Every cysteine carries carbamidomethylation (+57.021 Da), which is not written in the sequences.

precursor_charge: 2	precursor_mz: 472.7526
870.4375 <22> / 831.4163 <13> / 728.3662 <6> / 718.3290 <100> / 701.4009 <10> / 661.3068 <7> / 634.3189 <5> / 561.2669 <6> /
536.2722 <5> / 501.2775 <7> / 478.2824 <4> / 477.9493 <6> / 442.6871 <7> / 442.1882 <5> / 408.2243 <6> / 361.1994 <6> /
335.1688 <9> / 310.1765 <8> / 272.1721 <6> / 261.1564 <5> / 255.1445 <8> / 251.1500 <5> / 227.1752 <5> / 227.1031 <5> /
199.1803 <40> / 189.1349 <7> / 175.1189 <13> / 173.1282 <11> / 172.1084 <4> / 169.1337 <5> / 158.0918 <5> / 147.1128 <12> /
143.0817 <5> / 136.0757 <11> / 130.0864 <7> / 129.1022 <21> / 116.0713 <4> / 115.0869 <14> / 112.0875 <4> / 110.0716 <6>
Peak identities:
- immonium R-NH3, 112.09
- y1-NH3+, 158.09
- y1+, 175.12
- a2+, 199.18
- b2+, 227.18
- y2-NH3+, 255.14
- y2+, 272.17
- y4+, 501.28
- y5+, 661.31
- y6+, 718.33
- y7+, 831.42
Sequence: LIGCTQPR
Certainty: 0.99
PTMs: only the fixed ones
Formula: C39H69N13O12S
Calculated monoisotopic mass: 943.4909 Da
Mass error: -0.3 ppm
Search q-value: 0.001
Source protein: RNA helicase (Sh095F04g_10, D0VLU7)
Residues: 99-106

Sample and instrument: Proteins were digested with trypsin. Spectrometer: Q Exactive.